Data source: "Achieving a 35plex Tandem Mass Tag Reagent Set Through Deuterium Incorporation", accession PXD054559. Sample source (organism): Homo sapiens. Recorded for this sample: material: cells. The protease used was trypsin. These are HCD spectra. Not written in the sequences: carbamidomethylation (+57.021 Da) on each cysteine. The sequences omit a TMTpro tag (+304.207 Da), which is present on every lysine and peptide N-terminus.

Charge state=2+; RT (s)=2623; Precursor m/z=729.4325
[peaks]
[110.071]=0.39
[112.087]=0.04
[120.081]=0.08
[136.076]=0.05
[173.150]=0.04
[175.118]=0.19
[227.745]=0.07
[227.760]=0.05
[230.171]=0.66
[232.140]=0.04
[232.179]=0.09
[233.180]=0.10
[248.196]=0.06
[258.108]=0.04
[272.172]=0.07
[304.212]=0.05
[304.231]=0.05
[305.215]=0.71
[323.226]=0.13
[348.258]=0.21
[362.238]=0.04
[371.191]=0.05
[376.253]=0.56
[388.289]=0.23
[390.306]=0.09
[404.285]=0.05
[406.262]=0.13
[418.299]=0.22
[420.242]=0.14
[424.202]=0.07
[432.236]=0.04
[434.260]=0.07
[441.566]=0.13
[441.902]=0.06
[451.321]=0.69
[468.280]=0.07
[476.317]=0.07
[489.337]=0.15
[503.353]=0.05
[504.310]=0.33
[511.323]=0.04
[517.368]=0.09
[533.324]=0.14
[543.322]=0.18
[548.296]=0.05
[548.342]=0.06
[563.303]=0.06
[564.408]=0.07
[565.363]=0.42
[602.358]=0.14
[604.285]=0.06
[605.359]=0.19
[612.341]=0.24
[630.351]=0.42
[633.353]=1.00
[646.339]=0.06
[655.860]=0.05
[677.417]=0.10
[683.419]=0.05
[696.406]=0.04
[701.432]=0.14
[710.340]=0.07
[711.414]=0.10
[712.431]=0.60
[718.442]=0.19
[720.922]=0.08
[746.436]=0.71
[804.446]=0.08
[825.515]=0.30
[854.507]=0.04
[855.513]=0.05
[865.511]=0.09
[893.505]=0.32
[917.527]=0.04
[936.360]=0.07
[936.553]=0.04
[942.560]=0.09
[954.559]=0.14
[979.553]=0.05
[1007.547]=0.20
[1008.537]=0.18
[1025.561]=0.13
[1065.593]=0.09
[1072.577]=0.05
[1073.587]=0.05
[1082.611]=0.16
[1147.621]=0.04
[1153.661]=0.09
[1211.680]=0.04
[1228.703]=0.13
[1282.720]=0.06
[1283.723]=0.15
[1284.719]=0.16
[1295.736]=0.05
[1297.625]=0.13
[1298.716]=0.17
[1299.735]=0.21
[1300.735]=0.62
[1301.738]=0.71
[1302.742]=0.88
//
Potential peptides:
* AQEIFNK, near certain
Mods: only the fixed ones; Chemical formula: C54[13C]14H110N12[15N]4O18; Calculated mass: 1456.8535 Da; Explained intensity: 42%; Bonds covered: 6 of 6; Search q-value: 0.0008; Organism: Homo sapiens
Fragment assignments: 451.32: y1, 565.36: y2, 712.43: y3, 825.52: y4, 954.56: y5, 1082.61: y6, 376.25: b1, 504.31: b2, 633.35: b3, 746.44: b4, 893.51: b5, 1007.55: b6, 936.55: y5-H2O, 1065.59: y6-NH3, 348.26: a1, 476.32: a2, 605.36: a3, 718.44: a4, 865.51: a5, 979.55: a6, 720.92: precursor-NH3^2, 371.19: internal-QEI, 120.08: imm(F), 305.22: whole tag